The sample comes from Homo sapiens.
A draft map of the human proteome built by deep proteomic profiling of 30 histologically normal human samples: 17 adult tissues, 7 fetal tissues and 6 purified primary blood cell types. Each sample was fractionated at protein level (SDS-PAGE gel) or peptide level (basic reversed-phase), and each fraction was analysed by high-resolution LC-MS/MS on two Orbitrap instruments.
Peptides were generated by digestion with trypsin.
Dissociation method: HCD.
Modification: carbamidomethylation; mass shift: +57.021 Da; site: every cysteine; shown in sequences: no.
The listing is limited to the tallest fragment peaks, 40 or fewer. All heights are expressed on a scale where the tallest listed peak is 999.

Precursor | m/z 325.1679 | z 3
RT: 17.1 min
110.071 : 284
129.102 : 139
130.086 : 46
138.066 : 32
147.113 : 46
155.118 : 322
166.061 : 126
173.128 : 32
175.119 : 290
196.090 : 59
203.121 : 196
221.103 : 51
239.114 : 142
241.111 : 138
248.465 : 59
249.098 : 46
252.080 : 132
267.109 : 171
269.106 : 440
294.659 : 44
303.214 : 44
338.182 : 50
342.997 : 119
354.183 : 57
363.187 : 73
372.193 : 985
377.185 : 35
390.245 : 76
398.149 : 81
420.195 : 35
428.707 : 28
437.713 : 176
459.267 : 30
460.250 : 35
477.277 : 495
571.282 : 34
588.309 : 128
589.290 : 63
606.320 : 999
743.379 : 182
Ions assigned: 110.071 = Imm-H; 175.119 = y1; 203.121 = a2; 239.114 = int HE-CO; 241.111 = int MH-CO; 248.465 = y6+++; 249.098 = int HE-H2O; 267.109 = int HE; 269.106 = int MH; 294.659 = y5-H2O++; 303.214 = y2; 363.187 = y6-H2O++; 372.193 = y6++; 390.245 = y3; 398.149 = int MHE; 428.707 = y7-H2O++; 437.713 = y7++; 459.267 = y4-H2O; 460.250 = y4-NH3; 477.277 = y4; 588.309 = y5-H2O; 589.290 = y5-NH3; 606.320 = y5; 743.379 = y6
Assignment: VMHESSKR (prob. 99%)
PTMs: none | Precursor mass error: +0.8 ppm | Cleavages seen: 7 of 7